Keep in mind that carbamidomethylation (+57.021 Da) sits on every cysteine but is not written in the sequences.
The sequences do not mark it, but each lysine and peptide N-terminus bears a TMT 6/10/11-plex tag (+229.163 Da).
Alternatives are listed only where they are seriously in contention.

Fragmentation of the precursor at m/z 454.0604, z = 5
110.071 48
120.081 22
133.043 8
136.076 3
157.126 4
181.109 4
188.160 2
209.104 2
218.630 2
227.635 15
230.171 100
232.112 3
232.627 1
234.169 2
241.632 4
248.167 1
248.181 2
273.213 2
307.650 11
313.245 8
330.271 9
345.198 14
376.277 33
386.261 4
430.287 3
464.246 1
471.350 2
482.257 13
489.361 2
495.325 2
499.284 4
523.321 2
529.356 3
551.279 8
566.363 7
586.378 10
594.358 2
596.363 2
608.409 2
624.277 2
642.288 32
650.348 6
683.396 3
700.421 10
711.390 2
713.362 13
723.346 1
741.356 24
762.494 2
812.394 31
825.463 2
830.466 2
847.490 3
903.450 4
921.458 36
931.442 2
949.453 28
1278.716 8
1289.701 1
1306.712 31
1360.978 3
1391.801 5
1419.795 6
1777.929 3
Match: DHCVAHKLFNN[Ammonia-loss]LK - 0.55; alternatively DHCVAHKLFN[Ammonia-loss]NLK - 0.15
Precursor neutral mass: 2265.266 Da
Annotation under the best match: 376.277 (y1); 489.361 (y2); 586.378 (y3); 700.421 (y4); 847.490 (y5); 345.198 (b1); 482.257 (b2); 241.632 (b2²⁺); 642.288 (b3); 741.356 (b4); 812.394 (b5); 949.453 (b6); 1306.712 (b7); 1419.795 (b8); 1777.929 (b11); 471.350 (y2-H2O); 683.396 (y4-NH3); 830.466 (y5-NH3); 464.246 (b2-H2O); 232.627 (b2-H2O²⁺); 624.277 (b3-H2O); 723.346 (b4-H2O); 931.442 (b6-H2O); 713.362 (a4); 921.458 (a6); 1278.716 (a7); 1391.801 (a8); 181.109 (int AH-CO); 209.104 (int AH); 495.325 (int HK); 566.363 (int AHK); 608.409 (int HKL); 110.071 (immonium H); 120.081 (immonium F); 133.043 (immonium C(cam)); 230.171 (whole tag)

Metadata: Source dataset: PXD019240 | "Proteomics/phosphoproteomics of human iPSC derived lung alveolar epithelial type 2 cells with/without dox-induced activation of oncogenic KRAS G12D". Biological source: Homo sapiens. Experimental condition: strain: iPSC line with NKX2-1 GFP and SFTPC tdTomato reporters; material: iPSC-derived alveolar epithelial type 2 cells; genotype: doxycycline-inducible KRAS G12D in AAVS1; extract: whole proteome; tmt mix: doxycycline vs vehicle. The protease used was trypsin. The instrument in this experiment was Q Exactive HF-X. Charge deconvolution was applied to those fragments whose charge was readable.